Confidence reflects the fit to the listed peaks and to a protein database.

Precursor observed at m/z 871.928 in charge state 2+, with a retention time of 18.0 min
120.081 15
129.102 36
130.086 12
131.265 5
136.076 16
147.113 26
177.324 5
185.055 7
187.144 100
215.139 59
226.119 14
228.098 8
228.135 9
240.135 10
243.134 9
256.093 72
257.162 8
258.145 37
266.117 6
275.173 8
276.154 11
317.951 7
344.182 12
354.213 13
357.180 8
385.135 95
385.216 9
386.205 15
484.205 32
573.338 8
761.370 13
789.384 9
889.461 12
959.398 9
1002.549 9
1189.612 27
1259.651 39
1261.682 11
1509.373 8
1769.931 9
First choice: SN(-17.03)AEVADALKNELEEK (70%)
Measured neutral mass: 1741.841 Da
Peak labels: {"147.113": "y1", "276.154": "y2", "761.370": "y6", "889.461": "y7", "1002.549": "y8", "1259.651": "y11", "185.055": "b2", "256.093": "b3", "385.135": "b4", "484.205": "b5", "129.102": "y1-H2O", "130.086": "y1-NH3", "258.145": "y2-H2O", "228.098": "a3", "215.139": "internal EL-CO", "243.134": "internal EL", "357.180": "internal NEL"}

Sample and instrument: Recorded for this sample: organism: Helicobacter pylori. Proteins were digested with trypsin.